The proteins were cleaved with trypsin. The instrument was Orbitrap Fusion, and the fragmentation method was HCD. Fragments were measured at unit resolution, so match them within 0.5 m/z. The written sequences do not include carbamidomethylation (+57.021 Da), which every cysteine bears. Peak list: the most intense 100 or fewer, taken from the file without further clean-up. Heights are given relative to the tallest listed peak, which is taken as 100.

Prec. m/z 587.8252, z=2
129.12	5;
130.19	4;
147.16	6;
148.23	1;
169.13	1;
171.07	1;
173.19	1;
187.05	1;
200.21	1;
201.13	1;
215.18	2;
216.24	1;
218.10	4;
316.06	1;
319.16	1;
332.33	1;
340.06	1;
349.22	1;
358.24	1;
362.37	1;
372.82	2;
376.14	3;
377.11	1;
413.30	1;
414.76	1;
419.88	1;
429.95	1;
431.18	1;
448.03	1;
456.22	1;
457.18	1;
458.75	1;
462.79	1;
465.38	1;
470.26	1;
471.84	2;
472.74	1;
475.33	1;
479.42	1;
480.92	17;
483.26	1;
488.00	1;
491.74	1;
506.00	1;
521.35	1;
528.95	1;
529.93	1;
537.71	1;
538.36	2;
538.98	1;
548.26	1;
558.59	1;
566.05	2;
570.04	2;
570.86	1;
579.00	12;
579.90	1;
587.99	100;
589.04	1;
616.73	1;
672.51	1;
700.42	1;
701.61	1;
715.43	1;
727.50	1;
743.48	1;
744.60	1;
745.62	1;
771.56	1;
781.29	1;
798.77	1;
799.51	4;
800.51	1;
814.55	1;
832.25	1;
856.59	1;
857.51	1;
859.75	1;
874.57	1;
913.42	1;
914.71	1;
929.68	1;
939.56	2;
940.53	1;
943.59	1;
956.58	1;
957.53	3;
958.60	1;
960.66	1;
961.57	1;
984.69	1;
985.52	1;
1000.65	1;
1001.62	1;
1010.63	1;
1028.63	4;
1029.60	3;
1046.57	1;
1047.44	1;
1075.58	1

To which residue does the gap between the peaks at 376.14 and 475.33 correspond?
Observed 99.19, residue mass 99.07, matched to valine (V).

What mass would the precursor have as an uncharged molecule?
1173.636 Da [(m/z − 1.00728) × 2].

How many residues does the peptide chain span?
11 residues.

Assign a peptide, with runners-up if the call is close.
VDTDRIVGTAK (very strong)

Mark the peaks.
129.12 (y1-H2O); 147.16 (y1); 187.05 (a2); 200.21 (y2-H2O); 215.18 (b2); 218.10 (y2); 319.16 (y3); 358.24 (y4-H2O); 372.82 (y7 2+); 376.14 (y4); 377.11 (y4 isotope); 413.30 (b4-H2O); 431.18 (b4); 471.84 (y9-H2O 2+); 475.33 (y5); 480.92 (y9 2+); 538.36 (y10 2+); 579.00 (precursor-H2O 2+); 700.42 (b6); 701.61 (b6 isotope); 727.50 (y7-NH3); 744.60 (y7); 799.51 (b7); 800.51 (b7 isotope); 856.59 (b8); 857.51 (b8 isotope); 939.56 (b9-H2O); 943.59 (y9-NH3); 957.53 (b9); 958.60 (b9 isotope); 960.66 (y9); 961.57 (y9 isotope); 1010.63 (b10-H2O); 1028.63 (b10); 1029.60 (b10 isotope); 1075.58 (y10)

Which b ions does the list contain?
b2, b4, b6, b7, b8, b9 and b10.

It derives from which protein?
CsbD-like domain-containing protein (BK022_13120, A0A1S1P3S1), residues 2 to 12.